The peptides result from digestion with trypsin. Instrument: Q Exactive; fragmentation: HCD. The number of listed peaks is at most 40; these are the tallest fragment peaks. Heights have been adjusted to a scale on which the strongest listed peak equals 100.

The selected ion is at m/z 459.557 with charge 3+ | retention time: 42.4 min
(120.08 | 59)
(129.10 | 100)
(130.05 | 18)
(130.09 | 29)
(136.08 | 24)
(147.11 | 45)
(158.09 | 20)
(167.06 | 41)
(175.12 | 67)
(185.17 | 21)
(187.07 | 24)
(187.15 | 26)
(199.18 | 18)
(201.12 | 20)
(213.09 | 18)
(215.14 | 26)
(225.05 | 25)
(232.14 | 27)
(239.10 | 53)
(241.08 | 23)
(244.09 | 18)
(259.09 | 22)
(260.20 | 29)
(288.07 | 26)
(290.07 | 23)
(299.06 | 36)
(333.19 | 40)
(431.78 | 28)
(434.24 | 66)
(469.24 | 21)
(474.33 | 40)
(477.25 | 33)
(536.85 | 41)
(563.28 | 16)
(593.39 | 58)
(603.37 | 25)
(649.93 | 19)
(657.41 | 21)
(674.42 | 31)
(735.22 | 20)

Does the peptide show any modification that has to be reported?
Modifications to report: none.

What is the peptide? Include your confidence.
ADEEEEAETLLK
Confidence in the match: very high

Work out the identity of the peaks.
129.10 = y1-H2O, 147.11 = y1, 474.33 = y4, 674.42 = y6, 130.09 = y1-NH3, 260.20 = y2, 187.15 = y3^2, 603.37 = y5, 187.07 = b2

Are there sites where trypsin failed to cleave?
None.